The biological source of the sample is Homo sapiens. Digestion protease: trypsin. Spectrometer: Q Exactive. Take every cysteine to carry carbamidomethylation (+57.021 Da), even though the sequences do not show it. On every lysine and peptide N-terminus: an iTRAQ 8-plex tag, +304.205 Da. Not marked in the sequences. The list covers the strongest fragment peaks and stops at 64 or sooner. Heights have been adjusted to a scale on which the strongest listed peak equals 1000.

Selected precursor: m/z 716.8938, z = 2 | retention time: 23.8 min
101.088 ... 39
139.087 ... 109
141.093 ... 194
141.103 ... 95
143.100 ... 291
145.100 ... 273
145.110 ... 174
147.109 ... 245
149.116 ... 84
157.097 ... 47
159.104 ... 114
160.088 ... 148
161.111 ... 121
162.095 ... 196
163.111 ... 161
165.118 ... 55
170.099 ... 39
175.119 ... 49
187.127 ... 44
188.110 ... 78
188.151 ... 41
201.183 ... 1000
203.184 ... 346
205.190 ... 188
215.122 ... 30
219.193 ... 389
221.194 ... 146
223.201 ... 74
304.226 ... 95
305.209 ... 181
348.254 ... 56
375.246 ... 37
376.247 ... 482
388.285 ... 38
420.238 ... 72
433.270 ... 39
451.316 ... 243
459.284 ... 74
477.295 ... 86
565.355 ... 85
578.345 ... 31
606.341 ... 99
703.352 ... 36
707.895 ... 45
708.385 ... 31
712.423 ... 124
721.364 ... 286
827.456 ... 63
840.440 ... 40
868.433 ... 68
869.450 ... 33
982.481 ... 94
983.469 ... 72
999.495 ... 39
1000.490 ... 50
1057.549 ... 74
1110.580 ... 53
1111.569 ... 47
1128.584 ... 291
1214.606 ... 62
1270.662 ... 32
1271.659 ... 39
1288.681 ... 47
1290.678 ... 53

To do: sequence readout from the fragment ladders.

Precursor m/z 716.8938, charge 2+, neutral mass 1431.773 Da.

y ions in order from the C-terminus, measured from water plus a proton (19.018):
y1 451.316: +432.298 = K(+304.21)
y2 565.355: +114.039 = N
y3 712.423: +147.068 = F
y4 827.456: +115.033 = D
y6 1057.549: +230.093 = a gap consistent with E + T, or M + V
Last y ion to MH+: 375.23 = A with the terminal +304.21

Start at 1.007 (a proton) and follow the b series from the N-terminus:
b1 376.247: +375.240 = A with the terminal +304.21
b2 477.295: +101.048 = T
b3 606.341: +129.046 = E
b4 721.364: +115.023 = D
b5 868.433: +147.069 = F
b6 982.481: +114.048 = N
MH+ less water exceeds the last b ion by 432.29, corresponding to K(+304.21)

Peptide: ATEDFNK | calculated mass: 1431.782 Da.

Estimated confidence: almost certain, 99%
Identified fragments:
| m/z | ion |
|---|---|
| 451.316 | y(1)+ |
| 565.355 | y(2)+ |
| 712.423 | y(3)+ |
| 827.456 | y(4)+ |
| 1057.549 | y(6)+ |
| 376.247 | b(1)+ |
| 477.295 | b(2)+ |
| 606.341 | b(3)+ |
| 721.364 | b(4)+ |
| 868.433 | b(5)+ |
| 982.481 | b(6)+ |
| 459.284 | b(2)-H2O+ |
| 703.352 | b(4)-H2O+ |
| 348.254 | a(1)+ |
| 578.345 | a(3)+ |
| 840.440 | a(5)+ |
| 707.895 | parent-H2O++ |
| 708.385 | parent-NH3++ |
| 305.209 | tag ion |